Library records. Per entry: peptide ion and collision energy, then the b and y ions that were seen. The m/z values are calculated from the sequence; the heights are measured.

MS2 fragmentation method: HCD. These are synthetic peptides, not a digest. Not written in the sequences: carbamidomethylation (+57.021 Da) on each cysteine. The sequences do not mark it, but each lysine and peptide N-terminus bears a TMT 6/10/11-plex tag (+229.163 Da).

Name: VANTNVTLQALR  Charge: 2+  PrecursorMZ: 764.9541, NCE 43
175.119 <999> "y1"
329.239 <759> "b1"
729.409 <719> "b5"
400.276 <390> "b2"
514.319 <370> "b3"
1200.670 <320> "y11"
929.525 <270> "b7"
828.478 <260> "b6"
615.366 <240> "b4"
800.499 <220> "y7"
701.430 <200> "y6"
359.240 <150> "y3"
600.383 <130> "y5"
1129.632 <120> "y10"
288.203 <110> "y2"
914.542 <110> "y8"
487.299 <100> "y4"
1015.589 <100> "y9"
1042.609 <80> "b8"
1170.668 <40> "b9"

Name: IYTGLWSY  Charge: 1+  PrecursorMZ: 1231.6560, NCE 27
777.471 <999> "b5"
963.550 <839> "b6"
1050.582 <539> "b7"
664.387 <300> "b4"
607.365 <290> "b3"
506.318 <270> "b2"
343.254 <220> "b1"
889.409 <80> "y7"
455.193 <20> "y3"

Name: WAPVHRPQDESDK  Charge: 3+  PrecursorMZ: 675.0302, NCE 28
658.857 <999> "b9++"
768.902 <726> "y11++"
376.276 <636> "y1"
824.407 <636> "b12++"
707.377 <545> "y4"
416.250 <363> "b1"
487.287 <363> "b2"
804.421 <363> "y12++"
488.788 <272> "b6++"
524.261 <91> "y7++"
578.335 <91> "y3"
670.841 <91> "y9++"
723.378 <91> "b10++"
820.467 <91> "b5"
1047.516 <91> "y7"

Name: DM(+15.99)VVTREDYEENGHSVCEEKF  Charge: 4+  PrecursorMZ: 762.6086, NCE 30
941.460 <999> "y5"
892.404 <919> "b13++"
742.350 <586> "b10++"
1127.560 <448> "y7"
781.429 <436> "y4"
652.387 <413> "y3"
523.344 <402> "y2"
1040.528 <402> "y6"
669.969 <390> "b15+++"
596.297 <333> "b8++"
640.958 <287> "b14+++"
863.893 <276> "b12++"
806.872 <264> "b11++"
345.197 <172> "b1"
619.616 <149> "y13+++"
928.920 <138> "y13++"
632.813 <103> "y8++"
591.301 <92> "b3"
690.369 <69> "b4"
960.933 <69> "b14++"
661.324 <57> "y9++"
677.829 <57> "b9++"
702.992 <57> "b16+++"
718.346 <57> "y10++"
756.335 <57> "b17+++"
961.449 <57> "b20+++"
471.234 <46> "y5++"
753.006 <46> "y16+++"
492.233 <34> "b2"
799.349 <34> "b18+++"
538.784 <23> "b7++"

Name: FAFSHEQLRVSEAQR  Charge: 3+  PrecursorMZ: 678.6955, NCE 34
673.364 <999> "b9++"
175.119 <833> "y1"
830.936 <333> "b12++"
930.484 <333> "b14++"
374.215 <166> "y3"
474.742 <166> "b6++"
538.772 <166> "b7++"
543.804 <166> "y9++"
682.376 <166> "b4"
829.424 <166> "y14++"

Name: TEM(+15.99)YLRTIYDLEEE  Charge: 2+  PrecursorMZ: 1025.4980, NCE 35
766.387 <999> "b10++"
460.260 <777> "b2"
331.218 <555> "b1"
148.060 <278> "y1"
887.450 <166> "b12++"
951.971 <166> "b13++"
277.103 <111> "y2"
607.296 <111> "b3"
627.342 <111> "b8++"
770.359 <111> "b4"
822.929 <111> "b11++"
883.443 <111> "b5"
1167.553 <111> "y9"
1280.637 <111> "y10"
406.146 <55> "y3"
570.800 <55> "b7++"
708.873 <55> "b9++"
1443.700 <55> "y11"

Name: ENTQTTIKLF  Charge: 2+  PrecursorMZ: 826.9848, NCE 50
359.213 <999> "b1"
473.256 <709> "b2"
702.362 <519> "b4"
574.303 <440> "b3"
803.410 <270> "b5"
636.428 <140> "y3"
904.457 <120> "b6"
749.512 <50> "y4"
1017.541 <30> "b7"
166.086 <20> "y1"